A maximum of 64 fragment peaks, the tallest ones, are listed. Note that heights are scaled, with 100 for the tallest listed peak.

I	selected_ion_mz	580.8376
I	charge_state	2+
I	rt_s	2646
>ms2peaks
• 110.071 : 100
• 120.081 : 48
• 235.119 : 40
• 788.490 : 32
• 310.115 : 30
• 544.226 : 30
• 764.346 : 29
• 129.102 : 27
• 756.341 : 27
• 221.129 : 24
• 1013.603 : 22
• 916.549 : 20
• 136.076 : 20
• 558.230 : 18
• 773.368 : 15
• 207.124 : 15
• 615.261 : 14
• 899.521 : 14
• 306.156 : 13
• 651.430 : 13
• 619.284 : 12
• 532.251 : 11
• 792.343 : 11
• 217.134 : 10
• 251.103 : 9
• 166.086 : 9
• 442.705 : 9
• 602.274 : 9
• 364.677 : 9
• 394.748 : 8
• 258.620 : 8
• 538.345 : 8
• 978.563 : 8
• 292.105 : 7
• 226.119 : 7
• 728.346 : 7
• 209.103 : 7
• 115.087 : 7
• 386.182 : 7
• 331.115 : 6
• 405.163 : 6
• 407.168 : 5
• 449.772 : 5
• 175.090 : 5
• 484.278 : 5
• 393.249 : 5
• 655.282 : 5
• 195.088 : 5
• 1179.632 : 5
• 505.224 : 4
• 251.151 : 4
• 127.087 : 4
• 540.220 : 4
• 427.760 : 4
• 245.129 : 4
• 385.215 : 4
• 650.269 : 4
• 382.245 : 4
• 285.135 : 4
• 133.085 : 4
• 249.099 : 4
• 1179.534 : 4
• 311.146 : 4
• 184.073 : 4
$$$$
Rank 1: FPQHLRHLL, 0.99
Chemical formula: C55H85N17O11 | Precursor error: -0.7 ppm | Protein's organism: Homo sapiens | Neutral mass: 1159.661 Da | Order not shown by the fragments: H7-L9
Labelled peaks: imm H (110.071); imm F (120.081); y6+ (788.490); y8+ (1013.603); y7+ (916.549); y7-NH3+ (899.521); y5+ (651.430); a2+ (217.134); y6++ (394.748); y4+ (538.345); b2+ (245.129); y3+ (382.245)
Further peaks fit a co-eluting peptide: TFHGDPHAMF, charge 2, m/z 580.25; its peaks: y1+ (166.086); b3+ (386.182); y4+ (505.224); b5+ (558.230); y5+ (602.274); b6+ (655.282); b7+ (792.343)

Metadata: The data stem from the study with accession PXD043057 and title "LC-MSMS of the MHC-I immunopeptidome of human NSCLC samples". Organism(s): Homo sapiens. Sample conditions: material: lung tumor tissue; clinical group: non-small cell lung carcinoma; extract: MHC class I immunoprecipitation (W6/32), eluted peptides. Proteolytic digestion was not part of the sample preparation. Mass spectrometer: orbitrap.